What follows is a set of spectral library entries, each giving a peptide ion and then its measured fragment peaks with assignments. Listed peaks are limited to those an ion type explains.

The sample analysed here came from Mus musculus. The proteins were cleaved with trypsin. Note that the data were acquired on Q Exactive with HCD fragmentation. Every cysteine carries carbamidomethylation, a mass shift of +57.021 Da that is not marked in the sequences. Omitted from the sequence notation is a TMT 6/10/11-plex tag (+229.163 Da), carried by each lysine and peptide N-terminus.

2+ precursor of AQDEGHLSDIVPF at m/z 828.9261
110.071, 55 (imm(H))
120.081, 2 (imm(F))
166.086, 2 (y1)
167.093, 7 (int. GH-CO)
169.133, 2 (int. VP-CO)
195.087, 3 (int. GH)
197.128, 2 (int. VP)
201.123, 3 (int. LS)
223.155, 2 (int. HL-CO)
230.170, 8 (cleaved tag)
251.150, 4 (int. HL)
263.139, 53 (y2)
273.212, 2 (a1)
298.139, 3 (int. LSD-H2O)
301.207, 6 (b1)
306.119, 2 (int. EGH-H2O)
308.172, 1 (int. GHL)
316.150, 4 (int. LSD)
324.130, 5 (int. EGH)
362.206, 1 (y3)
425.206, 4 (b6-H2O++)
429.265, 5 (b2)
434.211, 100 (b6++)
453.208, 4 (int. HLSD)
481.748, 2 (b7-H2O++)
490.753, 23 (b7++)
525.264, 11 (b8-H2O++)
534.269, 13 (b8++)
544.292, 45 (b3)
582.777, 29 (b9-H2O++)
591.782, 83 (b9++)
639.321, 1 (b10-H2O++)
645.340, 3 (a4)
648.322, 2 (b10++)
673.334, 20 (b4)
702.362, 1 (a5)
712.346, 2 (b5-H2O)
730.356, 52 (b5)
839.420, 6 (a6)
867.414, 14 (b6)
980.497, 1 (b7)
1182.559, 4 (b9)
1295.642, 1 (b10)
Probability: 0.99

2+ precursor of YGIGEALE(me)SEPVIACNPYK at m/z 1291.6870
136.076, 3 (imm(Y))
169.134, 7 (int. PV-CO)
187.072, 2 (int. GE)
197.129, 10 (int. PV)
201.087, 1 (int. EA)
230.171, 100 (cleaved tag)
258.109, 2 (int. GEA)
275.081, 3 (int. CN)
310.212, 4 (int. PVI)
326.171, 1 (int. EPV)
359.250, 2 (y1-NH3)
365.239, 14 (a1)
376.276, 45 (y1)
381.250, 1 (int. PVIA)
393.234, 23 (b1)
422.262, 4 (a2)
450.256, 41 (b2)
535.345, 17 (a3)
539.341, 6 (y2)
563.340, 21 (b3)
618.381, 4 (y3-H2O)
620.361, 13 (b4)
636.392, 54 (y3)
721.409, 13 (a5)
733.407, 3 (y4-NH3)
749.404, 31 (b5)
792.446, 4 (a6)
820.441, 31 (b6)
893.443, 2 (y5-NH3)
905.531, 4 (a7)
910.467, 9 (y5)
933.525, 20 (b7)
981.503, 11 (y6)
1048.593, 2 (a8)
1076.584, 9 (b8)
1094.590, 5 (y7)
1145.605, 2 (b9-H2O)
1163.617, 5 (b9)
1274.650, 4 (b10-H2O)
Probability: 0.90